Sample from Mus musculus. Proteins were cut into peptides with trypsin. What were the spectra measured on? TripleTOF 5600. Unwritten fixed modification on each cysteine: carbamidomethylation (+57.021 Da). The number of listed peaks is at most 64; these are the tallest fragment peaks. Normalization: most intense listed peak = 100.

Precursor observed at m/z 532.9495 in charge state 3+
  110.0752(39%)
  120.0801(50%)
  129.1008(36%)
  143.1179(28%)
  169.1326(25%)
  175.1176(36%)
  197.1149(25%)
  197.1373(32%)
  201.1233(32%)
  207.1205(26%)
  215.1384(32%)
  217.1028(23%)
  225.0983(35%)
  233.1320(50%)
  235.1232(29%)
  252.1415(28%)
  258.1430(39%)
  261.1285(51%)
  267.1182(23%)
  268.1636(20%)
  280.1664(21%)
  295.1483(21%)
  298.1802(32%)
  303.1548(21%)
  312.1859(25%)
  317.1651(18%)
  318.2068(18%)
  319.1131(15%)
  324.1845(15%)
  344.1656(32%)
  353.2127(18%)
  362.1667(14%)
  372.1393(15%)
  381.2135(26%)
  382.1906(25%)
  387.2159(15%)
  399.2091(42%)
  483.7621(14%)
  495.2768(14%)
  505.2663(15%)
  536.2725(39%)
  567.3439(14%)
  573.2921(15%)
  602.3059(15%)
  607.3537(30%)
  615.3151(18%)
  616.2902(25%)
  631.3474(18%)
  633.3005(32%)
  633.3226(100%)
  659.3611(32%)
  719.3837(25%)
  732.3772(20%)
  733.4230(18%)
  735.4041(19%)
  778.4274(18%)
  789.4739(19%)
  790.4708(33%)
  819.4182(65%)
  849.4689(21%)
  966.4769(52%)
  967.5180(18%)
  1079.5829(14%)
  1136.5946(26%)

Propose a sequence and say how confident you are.
M[+15.9949]LTVGIFSVPHSHR (confident, 99%)

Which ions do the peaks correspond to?
y1 175.12 | y3 399.21 | y4 536.27 | y5 633.32 | y5^2+ 317.17 | y6 732.38 | y7 819.42 | y8 966.48 | y9 1079.58 | y10 1136.59 | b2 261.13 | b6 631.35 | b7 778.43 | y2-NH3 295.15 | y3-NH3 382.19 | y5-H2O 615.32 | y5-NH3 616.29 | b3-H2O 344.17 | a2 233.13 | internal-TV 201.12 | internal-LT 215.14 | internal-HS 225.10 | internal-TVG 258.14 | immonium F 120.08

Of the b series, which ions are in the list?
b2, b6 and b7.

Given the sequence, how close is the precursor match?
Theoretical m/z 532.9487; mass error +1.5 ppm.

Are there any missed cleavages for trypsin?
None were missed.

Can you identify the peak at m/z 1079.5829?
The ion y9 accounts for m/z 1079.5829: the last 9 residues (IFSVPHSHR), charge 1+.